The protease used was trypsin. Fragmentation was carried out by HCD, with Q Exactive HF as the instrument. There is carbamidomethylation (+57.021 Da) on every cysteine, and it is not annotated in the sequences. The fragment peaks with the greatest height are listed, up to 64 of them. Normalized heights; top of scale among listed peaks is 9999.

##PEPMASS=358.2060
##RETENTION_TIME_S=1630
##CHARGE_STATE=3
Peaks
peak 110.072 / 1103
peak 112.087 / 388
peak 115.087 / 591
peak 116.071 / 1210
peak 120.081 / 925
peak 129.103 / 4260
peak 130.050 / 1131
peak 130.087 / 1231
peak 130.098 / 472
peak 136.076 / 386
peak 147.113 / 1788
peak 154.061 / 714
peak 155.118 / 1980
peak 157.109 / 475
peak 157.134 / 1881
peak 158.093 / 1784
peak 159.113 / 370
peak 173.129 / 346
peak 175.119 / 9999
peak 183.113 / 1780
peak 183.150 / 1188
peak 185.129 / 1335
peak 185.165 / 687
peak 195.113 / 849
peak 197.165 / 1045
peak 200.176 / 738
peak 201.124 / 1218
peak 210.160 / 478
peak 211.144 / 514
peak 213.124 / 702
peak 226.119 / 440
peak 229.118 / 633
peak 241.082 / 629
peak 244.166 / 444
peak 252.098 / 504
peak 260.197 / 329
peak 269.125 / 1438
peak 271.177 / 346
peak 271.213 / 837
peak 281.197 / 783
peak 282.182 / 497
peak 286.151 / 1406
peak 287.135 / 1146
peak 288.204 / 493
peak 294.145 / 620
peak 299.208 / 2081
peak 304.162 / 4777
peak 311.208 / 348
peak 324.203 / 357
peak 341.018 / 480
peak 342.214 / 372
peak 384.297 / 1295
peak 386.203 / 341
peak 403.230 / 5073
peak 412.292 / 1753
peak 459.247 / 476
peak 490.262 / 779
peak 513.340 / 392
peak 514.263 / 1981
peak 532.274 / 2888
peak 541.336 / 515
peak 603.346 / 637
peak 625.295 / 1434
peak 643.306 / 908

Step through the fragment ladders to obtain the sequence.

A neutral mass of 1071.596 Da follows from the precursor at m/z 358.2060 with charge 3+.

y series read C-terminus first; origin at water plus a proton (19.018):
y1 175.119: +156.101 = R
y2 304.162: +129.043 = E
y3 403.230: +99.068 = V
y4 532.274: +129.044 = E
The whole peptide (MH+) lies 540.33 above the last y ion, matching an open gap

In the b series, reading runs from the N-terminus and begins at a proton (1.007):
b(n) 299.208: +298.201 = an open gap
b(n) 412.292: +113.084 = L/I
b(n) 541.336: +129.044 = E

What the steps support is {298.201}LEEVER; they leave the rest open. L = Leu or Ile.

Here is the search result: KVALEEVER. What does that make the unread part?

KVA weighs 298.200, for the gap of 298.201.
Its calculated mass is 1071.592 Da, and the precursor gives 1071.596.

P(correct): 0.99
Assignments: y1 175.12 | y3 403.23 | y2 304.16 | y4 532.27 | b3 299.21 | y4-H2O 514.26 | internal AL-CO 157.13 | y1-NH3 158.09 | b4 412.29 | y2-H2O 286.15 | internal AL 185.13 | a4 384.30 | internal EV-CO 201.12 | y2-NH3 287.14 | y5-H2O 643.31 | a3 271.21 | b3-H2O 281.20 | a2 200.18 | internal EV 229.12 | b5 541.34 | b2-NH3 211.14 | b3-NH3 282.18 | b2-H2O 210.16 | y1-H2O 157.11 | a5 513.34 | immonium R-NH3 112.09 | y3-NH3 386.20